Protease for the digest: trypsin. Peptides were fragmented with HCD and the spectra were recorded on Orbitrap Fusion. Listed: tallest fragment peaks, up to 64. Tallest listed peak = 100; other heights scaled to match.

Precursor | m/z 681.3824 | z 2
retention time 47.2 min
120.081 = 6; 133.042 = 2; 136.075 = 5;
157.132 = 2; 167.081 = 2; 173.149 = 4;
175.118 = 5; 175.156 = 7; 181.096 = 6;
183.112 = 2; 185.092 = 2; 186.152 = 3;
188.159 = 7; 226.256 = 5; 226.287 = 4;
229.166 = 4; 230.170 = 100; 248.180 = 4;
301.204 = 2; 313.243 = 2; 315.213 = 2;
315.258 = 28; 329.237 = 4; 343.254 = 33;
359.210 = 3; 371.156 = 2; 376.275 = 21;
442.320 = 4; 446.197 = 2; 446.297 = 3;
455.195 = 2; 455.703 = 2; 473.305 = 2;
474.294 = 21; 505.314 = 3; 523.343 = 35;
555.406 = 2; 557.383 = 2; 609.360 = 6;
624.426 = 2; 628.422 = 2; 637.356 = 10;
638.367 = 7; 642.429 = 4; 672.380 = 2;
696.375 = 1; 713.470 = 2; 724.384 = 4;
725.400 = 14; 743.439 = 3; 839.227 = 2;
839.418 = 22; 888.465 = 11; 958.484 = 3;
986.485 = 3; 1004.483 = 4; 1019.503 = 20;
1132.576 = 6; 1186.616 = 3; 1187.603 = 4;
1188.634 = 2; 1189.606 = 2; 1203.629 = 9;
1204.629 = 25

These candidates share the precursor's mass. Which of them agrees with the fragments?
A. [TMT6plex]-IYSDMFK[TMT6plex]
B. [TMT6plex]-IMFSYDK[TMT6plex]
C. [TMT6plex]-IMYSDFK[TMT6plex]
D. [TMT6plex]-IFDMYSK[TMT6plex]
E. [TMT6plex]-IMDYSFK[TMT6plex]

(C)

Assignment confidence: 0.99
Ions assigned: 120.081: immonium F; 136.075: immonium Y; 230.170: intact tag; 315.258: a(1); 343.254: b(1); 376.275: y(1); 446.297: a(2); 474.294: b(2); 523.343: y(2); 609.360: a(3); 637.356: b(3); 638.367: y(3); 672.380: precursor-H2O^2; 724.384: b(4); 725.400: y(4); 839.418: b(5); 888.465: y(5); 958.484: a(6); 986.485: b(6); 1019.503: y(6)